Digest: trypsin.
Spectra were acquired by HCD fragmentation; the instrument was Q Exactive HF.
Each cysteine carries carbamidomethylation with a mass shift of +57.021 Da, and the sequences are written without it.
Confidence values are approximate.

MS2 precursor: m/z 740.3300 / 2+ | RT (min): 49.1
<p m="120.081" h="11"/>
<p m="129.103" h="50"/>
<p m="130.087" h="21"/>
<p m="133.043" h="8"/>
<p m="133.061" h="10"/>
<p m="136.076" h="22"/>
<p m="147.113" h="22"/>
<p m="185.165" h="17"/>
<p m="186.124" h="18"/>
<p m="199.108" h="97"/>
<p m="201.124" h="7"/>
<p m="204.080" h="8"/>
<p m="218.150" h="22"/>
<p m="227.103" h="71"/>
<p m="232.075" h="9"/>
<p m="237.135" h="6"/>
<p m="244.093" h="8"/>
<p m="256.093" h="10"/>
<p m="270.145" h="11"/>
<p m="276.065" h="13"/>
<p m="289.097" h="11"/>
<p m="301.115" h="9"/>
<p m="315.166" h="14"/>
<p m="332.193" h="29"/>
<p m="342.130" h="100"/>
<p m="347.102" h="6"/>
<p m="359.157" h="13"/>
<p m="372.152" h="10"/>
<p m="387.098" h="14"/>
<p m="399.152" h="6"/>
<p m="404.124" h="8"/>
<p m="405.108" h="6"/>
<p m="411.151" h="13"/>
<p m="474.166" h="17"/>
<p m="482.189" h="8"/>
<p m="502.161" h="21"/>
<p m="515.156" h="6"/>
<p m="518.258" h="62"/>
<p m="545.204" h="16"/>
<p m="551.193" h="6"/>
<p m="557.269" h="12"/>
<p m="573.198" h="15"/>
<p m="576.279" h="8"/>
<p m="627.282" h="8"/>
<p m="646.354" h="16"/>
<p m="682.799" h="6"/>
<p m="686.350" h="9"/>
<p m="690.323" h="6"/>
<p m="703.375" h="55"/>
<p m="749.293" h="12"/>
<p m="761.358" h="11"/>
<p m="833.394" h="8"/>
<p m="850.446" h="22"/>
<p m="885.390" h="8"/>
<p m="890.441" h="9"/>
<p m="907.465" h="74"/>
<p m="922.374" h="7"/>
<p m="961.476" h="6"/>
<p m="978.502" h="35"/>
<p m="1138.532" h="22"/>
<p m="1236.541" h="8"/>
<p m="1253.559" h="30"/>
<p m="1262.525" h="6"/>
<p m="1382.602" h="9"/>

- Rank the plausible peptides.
  PEDCAGFGKGENAK (prob. 99%)

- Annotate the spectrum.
  y1 = 147.113; y2 = 218.150; y3 = 332.193; y5 = 518.258; y6 = 646.354; y7 = 703.375; y8 = 850.446; y9 = 907.465; y10 = 978.502; y11 = 1138.532; y12 = 1253.559; y12²⁺ = 627.282; y13 = 1382.602; b2 = 227.103; b3 = 342.130; b4 = 502.161; b5 = 573.198; y1-H2O = 129.103; y1-NH3 = 130.087; y2-NH3 = 201.124; y3-NH3 = 315.166; y7-NH3 = 686.350; y9-NH3 = 890.441; y10-NH3 = 961.476; y12-NH3 = 1236.541; y13-H2O²⁺ = 682.799; a2 = 199.108; a4 = 474.166; a5 = 545.204; internal-GK = 186.124; internal-CA-CO = 204.080; internal-CA = 232.075; internal-EN = 244.093; internal-DC = 276.065; internal-CAG = 289.097; internal-GEN = 301.115; internal-DCA = 347.102; internal-GENA = 372.152; internal-EDC-H2O = 387.098; internal-DCAG = 404.124; internal-EDC = 405.108; immonium F = 120.081; immonium C(cam) = 133.043

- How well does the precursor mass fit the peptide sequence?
  Theoretical m/z 740.3303; mass error -0.4 ppm.

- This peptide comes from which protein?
  Microsomal glutathione S-transferase 1 (Mgst1, Q91VS7), residues 47 to 60.

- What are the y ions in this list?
  y1, y2, y3, y5, y6, y7, y8, y9, y10, y11, y12 and y13.